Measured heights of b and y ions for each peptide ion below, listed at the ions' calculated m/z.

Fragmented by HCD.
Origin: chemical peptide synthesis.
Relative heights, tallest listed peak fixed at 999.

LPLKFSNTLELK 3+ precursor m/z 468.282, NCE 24
147.113	28	y(1)
211.144	54	b(2)
260.197	92	y(2)
302.189	7	y(5)++
324.228	4	b(3)
389.239	21	y(3)
451.261	13	b(8)++
502.324	40	y(4)
507.803	5	b(9)++
540.308	90	y(9)++
572.324	29	b(10)++
596.850	223	y(10)++
603.371	33	y(5)
628.866	5	b(11)++
645.377	999	y(11)++
686.424	7	b(6)
717.414	19	y(6)
804.446	30	y(7)
901.514	16	b(8)
951.515	82	y(8)
1079.609	23	y(9)
1143.641	9	b(10)

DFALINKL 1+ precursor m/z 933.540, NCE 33
132.102	1	y(1)
260.197	93	y(2)
263.103	261	b(2)
334.140	999	b(3)
374.240	158	y(3)
447.224	363	b(4)
487.324	65	y(4)
560.308	48	b(5)
600.408	27	y(5)
671.445	15	y(6)
674.351	6	b(6)
802.446	3	b(7)
818.513	8	y(7)

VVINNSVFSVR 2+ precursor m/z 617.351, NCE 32
175.119	133	y(1)
199.144	684	b(2)
274.187	37	y(2)
312.228	53	b(3)
361.219	128	y(3)
426.271	9	b(4)
508.288	340	y(4)
518.283	13	y(9)++
607.356	230	y(5)
694.388	290	y(6)
808.431	440	y(7)
922.474	999	y(8)
1035.558	959	y(9)
1134.627	60	y(10)

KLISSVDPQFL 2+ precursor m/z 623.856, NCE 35
132.102	146	y(1)
242.186	36	b(2)
279.170	526	y(2)
355.270	165	b(3)
420.745	37	b(8)++
442.302	63	b(4)
484.774	11	b(9)++
504.282	114	y(4)
529.334	55	b(5)
558.308	15	b(10)++
619.309	8	y(5)
628.403	195	b(6)
743.430	999	b(7)
840.483	58	b(8)
968.541	564	b(9)
1115.609	31	b(10)

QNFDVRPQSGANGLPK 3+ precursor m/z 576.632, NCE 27
147.113	100	y(1)
243.109	130	b(2)
244.166	600	y(2)
484.762	162	y(10)++
528.314	32	y(5)
562.812	711	y(11)++
612.346	999	y(12)++
656.373	79	y(7)
669.860	905	y(13)++
743.394	760	y(14)++
743.405	760	y(8)
800.416	196	y(15)++

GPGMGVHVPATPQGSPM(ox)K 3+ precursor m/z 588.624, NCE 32
147.113	133	y(1)
155.081	234	b(2)
212.103	190	b(3)
318.650	75	b(7)++
332.160	31	y(6)++
343.143	63	b(4)
368.184	31	b(8)++
380.687	999	y(7)++
391.201	284	y(3)
416.710	23	b(9)++
431.210	80	y(8)++
452.229	32	b(10)++
478.233	48	y(4)
499.233	46	b(6)
502.753	26	b(11)++
515.255	134	y(10)++
535.254	297	y(5)
551.279	38	b(12)++
636.292	261	b(7)
663.313	145	y(6)
735.361	561	b(8)
760.366	624	y(7)
805.395	193	y(16)++
832.413	39	b(9)
861.413	98	y(8)
903.451	156	b(10)
932.451	43	y(9)
1004.498	301	b(11)
1029.503	307	y(10)
1128.572	41	y(11)
1265.631	27	y(12)

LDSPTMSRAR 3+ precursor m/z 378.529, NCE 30
175.119	154	y(1)
229.118	148	b(2)
246.156	16	y(2)
310.668	28	y(5)++
316.150	9	b(3)
361.192	108	y(6)++
409.719	440	y(7)++
453.235	999	y(8)++
480.234	11	b(9)++
489.289	27	y(4)
510.748	570	y(9)++
620.330	45	y(5)
721.377	50	y(6)
818.430	10	y(7)